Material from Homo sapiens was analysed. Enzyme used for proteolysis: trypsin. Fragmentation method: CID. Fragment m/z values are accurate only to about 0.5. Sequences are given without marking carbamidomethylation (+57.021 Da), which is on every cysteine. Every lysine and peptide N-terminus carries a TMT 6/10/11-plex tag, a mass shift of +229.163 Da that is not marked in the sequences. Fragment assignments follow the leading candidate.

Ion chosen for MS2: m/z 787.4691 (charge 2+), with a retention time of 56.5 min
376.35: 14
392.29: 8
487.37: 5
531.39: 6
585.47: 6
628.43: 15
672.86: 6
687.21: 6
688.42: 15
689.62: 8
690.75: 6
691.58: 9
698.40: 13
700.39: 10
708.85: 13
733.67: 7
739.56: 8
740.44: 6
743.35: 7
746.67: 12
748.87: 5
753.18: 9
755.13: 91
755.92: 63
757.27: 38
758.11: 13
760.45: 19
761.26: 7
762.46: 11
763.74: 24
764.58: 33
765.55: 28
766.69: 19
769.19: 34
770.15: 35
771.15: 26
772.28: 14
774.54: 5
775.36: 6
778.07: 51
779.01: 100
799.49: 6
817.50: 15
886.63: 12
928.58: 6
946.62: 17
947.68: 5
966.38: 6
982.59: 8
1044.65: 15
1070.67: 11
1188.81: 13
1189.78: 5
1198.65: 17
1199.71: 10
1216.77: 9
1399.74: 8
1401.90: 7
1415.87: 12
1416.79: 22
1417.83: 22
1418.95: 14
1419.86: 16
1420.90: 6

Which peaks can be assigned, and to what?
376.35 (y1), 688.42 (y4), 817.50 (y5), 946.62 (y6), 1188.81 (y8), 628.43 (b3), 757.27 (b4), 886.63 (b5), 1070.67 (b7), 1198.65 (b8), 487.37 (y2-NH3), 799.49 (y5-H2O), 928.58 (y6-H2O), 739.56 (b4-H2O), 778.07 (precursor-H2O 2+), 689.62 (y4 M+1), 758.11 (b4 M+1), 947.68 (y6 M+1), 1189.78 (y8 M+1), 1199.71 (b8 M+1)

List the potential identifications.
RLEEEALQK
Probability: 0.99
Other contenders: none found

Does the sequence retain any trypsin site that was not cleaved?
Missed cleavages: 1; C-terminal to R1.